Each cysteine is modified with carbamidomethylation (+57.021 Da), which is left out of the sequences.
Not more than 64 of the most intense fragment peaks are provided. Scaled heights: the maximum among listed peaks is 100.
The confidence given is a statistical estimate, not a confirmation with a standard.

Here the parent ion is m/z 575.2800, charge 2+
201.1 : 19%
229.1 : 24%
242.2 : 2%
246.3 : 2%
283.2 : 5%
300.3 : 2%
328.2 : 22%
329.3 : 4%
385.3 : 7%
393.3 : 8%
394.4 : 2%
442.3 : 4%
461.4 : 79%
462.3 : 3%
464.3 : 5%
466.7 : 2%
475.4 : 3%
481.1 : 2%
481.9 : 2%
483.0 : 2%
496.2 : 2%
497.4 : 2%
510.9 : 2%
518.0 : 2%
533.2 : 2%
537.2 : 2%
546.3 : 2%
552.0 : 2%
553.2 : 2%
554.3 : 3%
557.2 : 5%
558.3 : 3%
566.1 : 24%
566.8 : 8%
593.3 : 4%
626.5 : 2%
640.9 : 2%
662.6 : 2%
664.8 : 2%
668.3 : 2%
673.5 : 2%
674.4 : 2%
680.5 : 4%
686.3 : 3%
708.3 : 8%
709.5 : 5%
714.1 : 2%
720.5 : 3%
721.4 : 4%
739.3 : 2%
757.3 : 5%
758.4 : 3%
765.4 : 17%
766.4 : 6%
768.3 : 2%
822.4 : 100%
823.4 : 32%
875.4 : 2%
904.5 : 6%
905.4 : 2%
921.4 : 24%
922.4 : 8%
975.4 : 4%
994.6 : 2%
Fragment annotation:
mz,ion
246.3,y2 +AR
393.3,y3 +F
464.3,y4 +A
593.3,y5 +E
708.3,y6 +D
765.4,y7 +G
822.4,y8 +G
921.4,y9 +V
461.4,y9^2
229.1,b2 +DL
328.2,b3 +V
385.3,b4 +G
442.3,b5 +G
557.2,b6 +D
686.3,b7 +E
757.3,b8 +A
975.4,b10 +FA
739.3,b8-H2O
201.1,a2
300.3,a3
566.1,p-H2O^2
394.4,y3 iso1
558.3,b6 iso1
766.4,y7 iso1
823.4,y8 iso1
922.4,y9 iso1
Possible sequences:
1. DLVGGDEAFAR, 0.99
Calculated monoisotopic mass: 1148.5462 Da | Explained intensity: 80% | Backbone bonds with an ion: 9 of 10 | Precursor neutral mass: 1148.545 Da | Residues the ladder does not order: D1-L2

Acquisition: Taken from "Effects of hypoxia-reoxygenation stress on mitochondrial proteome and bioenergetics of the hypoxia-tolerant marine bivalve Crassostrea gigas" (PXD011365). The specimen is from Magallana gigas. Experimental condition: material: gill mitochondria; extract: phosphoprotein-enriched mitochondrial proteins. Proteins were digested with trypsin. Low-resolution MS/MS; allow 0.5 m/z on fragment masses.